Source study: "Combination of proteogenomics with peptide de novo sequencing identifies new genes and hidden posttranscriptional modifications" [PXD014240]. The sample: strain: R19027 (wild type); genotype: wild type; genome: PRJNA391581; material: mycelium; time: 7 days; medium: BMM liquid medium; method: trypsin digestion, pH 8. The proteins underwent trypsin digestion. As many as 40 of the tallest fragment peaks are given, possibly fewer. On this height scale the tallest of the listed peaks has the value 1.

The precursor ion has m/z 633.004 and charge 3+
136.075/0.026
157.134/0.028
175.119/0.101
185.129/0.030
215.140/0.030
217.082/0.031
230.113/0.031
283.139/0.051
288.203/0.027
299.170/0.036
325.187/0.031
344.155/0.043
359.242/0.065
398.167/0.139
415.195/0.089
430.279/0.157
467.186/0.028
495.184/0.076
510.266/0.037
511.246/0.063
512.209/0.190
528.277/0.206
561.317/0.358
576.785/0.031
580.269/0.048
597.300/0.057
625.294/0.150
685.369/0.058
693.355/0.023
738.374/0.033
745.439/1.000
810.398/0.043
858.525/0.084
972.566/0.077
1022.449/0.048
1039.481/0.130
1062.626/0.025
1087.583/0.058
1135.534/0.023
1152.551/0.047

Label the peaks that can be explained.
internal LA-CO 157.134, y1 175.119, internal LA 185.129, b2 215.140, internal TQ 230.113, internal NAP 283.139, y2 288.203, b3-H2O 325.187, internal TQN 344.155, y3 359.242, internal PGQD 398.167, internal TQNA 415.195, y4 430.279, b5-H2O 510.266, b5-NH3 511.246, internal PGQDN 512.209, b5 528.277, y5 561.317, internal PGQDNI 625.294, y13 2+ 685.369, y7 745.439, y8 858.525, y9 972.566, b10-NH3 1022.449, b10 1039.481, y10 1087.583, b11-NH3 1135.534, b11 1152.551

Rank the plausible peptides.
ITQNAPGQDNILAMAAIR
Est. probability: 99%
Alternatives: none

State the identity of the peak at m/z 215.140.
The peak at m/z 215.140 is b2: the first 2 residues (IT), charge 1+.

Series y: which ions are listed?
y1, y2, y3, y4, y5, y7, y8, y9, y10 and y13.

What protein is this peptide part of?
carbonic anhydrase (cas4, D3UBZ4), residues 335 to 352.

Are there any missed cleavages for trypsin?
No missed cleavages.